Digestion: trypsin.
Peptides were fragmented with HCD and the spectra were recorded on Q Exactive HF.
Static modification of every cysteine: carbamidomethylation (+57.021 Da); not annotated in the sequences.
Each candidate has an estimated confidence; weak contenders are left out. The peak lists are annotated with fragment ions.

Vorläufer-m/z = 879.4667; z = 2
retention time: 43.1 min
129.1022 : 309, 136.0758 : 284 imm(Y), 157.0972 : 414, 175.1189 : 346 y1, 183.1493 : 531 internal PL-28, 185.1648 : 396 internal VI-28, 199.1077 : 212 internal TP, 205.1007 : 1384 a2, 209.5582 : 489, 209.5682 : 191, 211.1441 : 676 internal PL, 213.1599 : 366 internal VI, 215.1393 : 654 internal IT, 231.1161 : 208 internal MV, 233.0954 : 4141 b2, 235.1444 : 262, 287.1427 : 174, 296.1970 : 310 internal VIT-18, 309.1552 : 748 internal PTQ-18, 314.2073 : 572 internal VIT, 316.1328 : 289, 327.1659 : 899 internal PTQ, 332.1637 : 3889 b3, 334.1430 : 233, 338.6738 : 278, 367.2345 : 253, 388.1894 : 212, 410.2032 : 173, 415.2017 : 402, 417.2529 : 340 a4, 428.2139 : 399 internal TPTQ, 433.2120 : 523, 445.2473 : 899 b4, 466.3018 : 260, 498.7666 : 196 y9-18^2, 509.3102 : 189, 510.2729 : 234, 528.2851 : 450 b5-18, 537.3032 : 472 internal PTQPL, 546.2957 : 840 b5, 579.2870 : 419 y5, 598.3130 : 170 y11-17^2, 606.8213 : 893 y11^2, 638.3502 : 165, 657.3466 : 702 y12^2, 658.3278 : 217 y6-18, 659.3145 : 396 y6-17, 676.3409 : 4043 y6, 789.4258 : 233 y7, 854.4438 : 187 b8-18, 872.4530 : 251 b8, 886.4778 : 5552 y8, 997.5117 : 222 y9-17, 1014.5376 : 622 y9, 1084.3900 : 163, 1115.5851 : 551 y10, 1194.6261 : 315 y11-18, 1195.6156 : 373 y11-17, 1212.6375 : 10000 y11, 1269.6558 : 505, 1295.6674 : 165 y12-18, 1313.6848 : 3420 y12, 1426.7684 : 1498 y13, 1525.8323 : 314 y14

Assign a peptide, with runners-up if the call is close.
TMVITPTQPLPPGSYR
ID confidence: high, 99%

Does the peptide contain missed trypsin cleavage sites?
No, none.